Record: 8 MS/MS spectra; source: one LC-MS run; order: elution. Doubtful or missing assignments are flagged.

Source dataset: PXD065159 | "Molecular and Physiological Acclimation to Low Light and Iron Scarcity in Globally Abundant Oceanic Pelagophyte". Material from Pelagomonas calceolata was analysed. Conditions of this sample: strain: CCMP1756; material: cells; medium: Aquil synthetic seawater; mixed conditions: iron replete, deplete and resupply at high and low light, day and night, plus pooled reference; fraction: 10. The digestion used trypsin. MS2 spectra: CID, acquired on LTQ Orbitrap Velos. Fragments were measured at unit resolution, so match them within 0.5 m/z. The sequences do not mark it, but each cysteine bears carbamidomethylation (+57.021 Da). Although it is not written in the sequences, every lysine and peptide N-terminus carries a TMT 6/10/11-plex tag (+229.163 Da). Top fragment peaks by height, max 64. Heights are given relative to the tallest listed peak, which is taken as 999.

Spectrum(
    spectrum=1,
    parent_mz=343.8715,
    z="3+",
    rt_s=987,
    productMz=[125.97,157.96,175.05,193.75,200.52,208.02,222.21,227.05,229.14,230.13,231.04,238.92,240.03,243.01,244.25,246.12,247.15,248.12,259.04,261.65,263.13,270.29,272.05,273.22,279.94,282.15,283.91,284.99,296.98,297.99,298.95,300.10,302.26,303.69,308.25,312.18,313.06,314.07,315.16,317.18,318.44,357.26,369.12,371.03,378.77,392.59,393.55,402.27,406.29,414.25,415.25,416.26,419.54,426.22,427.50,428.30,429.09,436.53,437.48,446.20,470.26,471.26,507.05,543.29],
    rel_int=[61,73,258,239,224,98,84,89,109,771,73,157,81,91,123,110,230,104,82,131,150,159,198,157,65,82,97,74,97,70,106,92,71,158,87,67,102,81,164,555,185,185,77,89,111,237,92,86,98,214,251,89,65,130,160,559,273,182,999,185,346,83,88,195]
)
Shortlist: {"RTPEAAR": "fairly high"}
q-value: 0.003; Taxon: Pelagomonas calceolata
Explained peaks: 175.05 y1, 246.12 y2, 317.18 y3, 357.26 b4^2+, 428.30 b6^2+, 446.20 y4, 470.26 b2-17, 471.26 b2-17 isotope, 543.29 y5

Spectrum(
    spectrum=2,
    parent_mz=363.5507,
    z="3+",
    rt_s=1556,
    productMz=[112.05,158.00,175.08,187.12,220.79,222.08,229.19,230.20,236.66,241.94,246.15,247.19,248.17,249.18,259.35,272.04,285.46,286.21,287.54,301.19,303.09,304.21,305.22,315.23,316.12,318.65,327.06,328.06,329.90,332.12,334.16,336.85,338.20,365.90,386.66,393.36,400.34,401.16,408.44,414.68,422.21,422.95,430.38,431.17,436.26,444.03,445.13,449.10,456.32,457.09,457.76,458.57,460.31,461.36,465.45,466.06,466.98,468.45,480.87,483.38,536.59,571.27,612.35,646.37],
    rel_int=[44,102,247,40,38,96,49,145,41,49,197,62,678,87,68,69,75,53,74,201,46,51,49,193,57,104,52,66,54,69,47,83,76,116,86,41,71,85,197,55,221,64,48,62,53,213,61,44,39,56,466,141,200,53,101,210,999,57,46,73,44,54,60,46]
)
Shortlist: {"GRGETIAR": "fairly high"}
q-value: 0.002; Taxon: Pelagomonas calceolata
Explained peaks: 158.00 y1-17, 175.08 y1, 246.15 y2, 365.90 b5^2+, 422.21 b6^2+, 457.76 b7^2+, 460.31 y4, 461.36 y4 isotope, 646.37 y6

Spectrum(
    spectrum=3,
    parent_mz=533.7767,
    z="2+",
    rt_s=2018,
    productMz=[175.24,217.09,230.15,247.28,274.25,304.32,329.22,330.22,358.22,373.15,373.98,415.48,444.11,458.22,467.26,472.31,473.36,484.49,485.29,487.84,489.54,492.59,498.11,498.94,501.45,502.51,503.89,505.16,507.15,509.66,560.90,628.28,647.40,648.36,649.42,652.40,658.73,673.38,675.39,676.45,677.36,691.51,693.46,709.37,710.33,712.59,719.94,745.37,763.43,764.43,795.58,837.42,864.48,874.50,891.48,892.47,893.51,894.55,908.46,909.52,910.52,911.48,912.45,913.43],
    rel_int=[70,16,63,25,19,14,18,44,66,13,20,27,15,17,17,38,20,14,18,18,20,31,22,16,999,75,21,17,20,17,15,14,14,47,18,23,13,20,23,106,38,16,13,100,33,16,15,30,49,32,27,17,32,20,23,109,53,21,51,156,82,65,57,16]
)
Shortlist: {"QGGGFSER": "medium"}
Explained peaks: 175.24 y1, 330.22 a1, 358.22 b1, 472.31 b3, 648.36 a5, 652.40 y6, 676.45 b5, 677.36 b5 isotope, 709.37 y7, 710.33 y7 isotope, 745.37 b6-18, 763.43 b6, 864.48 a7, 874.50 b7-18, 892.47 b7, 893.51 b7 isotope

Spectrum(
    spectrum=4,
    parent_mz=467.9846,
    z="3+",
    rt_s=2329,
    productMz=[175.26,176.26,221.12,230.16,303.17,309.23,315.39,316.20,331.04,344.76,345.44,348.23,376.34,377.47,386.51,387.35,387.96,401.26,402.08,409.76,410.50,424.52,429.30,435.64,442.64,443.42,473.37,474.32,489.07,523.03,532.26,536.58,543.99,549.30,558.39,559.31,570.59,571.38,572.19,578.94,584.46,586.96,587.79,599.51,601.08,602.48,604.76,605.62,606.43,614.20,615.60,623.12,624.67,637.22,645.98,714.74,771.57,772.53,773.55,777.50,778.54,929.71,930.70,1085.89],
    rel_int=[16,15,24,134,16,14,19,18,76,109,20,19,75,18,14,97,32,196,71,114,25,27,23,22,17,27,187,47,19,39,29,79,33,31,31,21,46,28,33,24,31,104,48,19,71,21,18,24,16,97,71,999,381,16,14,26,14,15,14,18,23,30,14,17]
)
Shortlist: {"GVSVKPK": "fairly high"}
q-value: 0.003; Taxon: Pelagomonas calceolata
Explained peaks: 376.34 y1, 377.47 y1 isotope, 473.37 y2 or b3, 558.39 y6^2+

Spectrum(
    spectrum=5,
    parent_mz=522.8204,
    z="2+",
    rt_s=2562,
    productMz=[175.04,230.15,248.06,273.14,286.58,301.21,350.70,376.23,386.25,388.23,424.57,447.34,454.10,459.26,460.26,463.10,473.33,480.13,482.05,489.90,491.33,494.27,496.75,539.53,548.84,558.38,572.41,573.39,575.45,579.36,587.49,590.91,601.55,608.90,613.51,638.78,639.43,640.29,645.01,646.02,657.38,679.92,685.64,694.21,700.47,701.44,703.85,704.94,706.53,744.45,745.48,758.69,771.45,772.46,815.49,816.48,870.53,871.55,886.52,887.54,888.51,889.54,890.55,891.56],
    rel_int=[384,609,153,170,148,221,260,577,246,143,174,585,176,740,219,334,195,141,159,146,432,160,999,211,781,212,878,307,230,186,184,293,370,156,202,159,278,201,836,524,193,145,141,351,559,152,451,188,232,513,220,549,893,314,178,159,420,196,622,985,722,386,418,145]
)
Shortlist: {"ASALQAVR": "fairly high"}
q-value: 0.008; Taxon: Pelagomonas calceolata
Explained peaks: 175.04 y1, 273.14 a1, 301.21 b1, 388.23 b2, 459.26 b3, 460.26 b3 isotope, 473.33 y4, 572.41 b4, 573.39 b4 isotope, 657.38 y6, 700.47 b5, 701.44 b5 isotope, 744.45 y7, 745.48 y7 isotope, 771.45 b6, 772.46 b6 isotope, 870.53 b7, 871.55 b7 isotope

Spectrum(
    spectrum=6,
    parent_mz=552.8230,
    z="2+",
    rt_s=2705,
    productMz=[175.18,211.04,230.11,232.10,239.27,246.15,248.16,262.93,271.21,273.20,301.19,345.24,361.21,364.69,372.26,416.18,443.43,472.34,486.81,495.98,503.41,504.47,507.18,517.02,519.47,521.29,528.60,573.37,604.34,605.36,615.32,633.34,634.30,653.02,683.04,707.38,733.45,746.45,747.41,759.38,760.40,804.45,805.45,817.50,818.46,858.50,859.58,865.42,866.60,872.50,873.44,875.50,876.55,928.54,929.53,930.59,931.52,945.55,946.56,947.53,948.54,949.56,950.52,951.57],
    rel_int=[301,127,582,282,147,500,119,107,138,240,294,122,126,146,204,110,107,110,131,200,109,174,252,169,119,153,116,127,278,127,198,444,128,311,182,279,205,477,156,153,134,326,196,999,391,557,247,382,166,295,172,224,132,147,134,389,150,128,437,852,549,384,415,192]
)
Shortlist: {"AACTLAIR": "fairly high"}
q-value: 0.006; Taxon: Pelagomonas calceolata
Explained peaks: 175.18 y1, 271.21 y2-17, 273.20 a1, 301.19 b1, 372.26 b2, 472.34 y4, 573.37 y5, 615.32 b4-18, 633.34 b4, 634.30 b4 isotope, 733.45 y6, 746.45 b5, 747.41 b5 isotope, 804.45 y7, 805.45 y7 isotope, 817.50 b6, 818.46 b6 isotope, 930.59 b7, 931.52 b7 isotope

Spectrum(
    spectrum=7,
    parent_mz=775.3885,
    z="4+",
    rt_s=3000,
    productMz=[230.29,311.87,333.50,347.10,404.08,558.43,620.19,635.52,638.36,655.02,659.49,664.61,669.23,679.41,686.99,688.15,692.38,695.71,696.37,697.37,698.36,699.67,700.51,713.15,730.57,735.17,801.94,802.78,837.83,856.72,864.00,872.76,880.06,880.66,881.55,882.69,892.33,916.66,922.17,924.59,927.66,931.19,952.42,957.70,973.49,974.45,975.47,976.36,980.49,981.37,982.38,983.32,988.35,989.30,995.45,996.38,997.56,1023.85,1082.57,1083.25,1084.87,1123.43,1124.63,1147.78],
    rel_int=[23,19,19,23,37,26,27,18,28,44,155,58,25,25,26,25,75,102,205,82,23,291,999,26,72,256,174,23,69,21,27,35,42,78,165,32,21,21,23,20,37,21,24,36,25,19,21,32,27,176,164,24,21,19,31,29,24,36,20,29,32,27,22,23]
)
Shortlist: no peptide assigned

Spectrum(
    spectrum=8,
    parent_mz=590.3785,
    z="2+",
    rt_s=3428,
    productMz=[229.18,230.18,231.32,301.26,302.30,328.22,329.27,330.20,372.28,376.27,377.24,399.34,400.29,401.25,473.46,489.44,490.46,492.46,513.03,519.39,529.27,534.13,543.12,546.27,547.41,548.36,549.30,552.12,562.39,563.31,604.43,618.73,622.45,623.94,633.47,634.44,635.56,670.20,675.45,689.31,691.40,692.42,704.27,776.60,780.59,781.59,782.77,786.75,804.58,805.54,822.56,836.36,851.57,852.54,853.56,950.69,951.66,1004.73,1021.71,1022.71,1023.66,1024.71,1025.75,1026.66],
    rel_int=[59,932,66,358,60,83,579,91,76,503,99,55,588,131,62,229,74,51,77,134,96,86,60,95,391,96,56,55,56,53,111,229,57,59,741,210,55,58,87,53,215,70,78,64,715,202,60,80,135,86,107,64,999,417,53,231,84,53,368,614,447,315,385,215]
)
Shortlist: {"VAFGSLK": "fairly high"}
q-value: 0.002
Explained peaks: 301.26 a1, 329.27 b1, 372.28 a2, 376.27 y1, 377.24 y1 isotope, 400.29 b2, 401.25 b2 isotope, 489.44 y2, 490.46 y2 isotope, 519.39 a3, 529.27 b3-18, 547.41 b3, 548.36 b3 isotope, 604.43 b4, 633.47 y4, 634.44 y4 isotope, 691.40 b5, 692.42 b5 isotope, 776.60 a6, 780.59 y5, 781.59 y5 isotope, 804.58 b6, 805.54 b6 isotope, 851.57 y6, 852.54 y6 isotope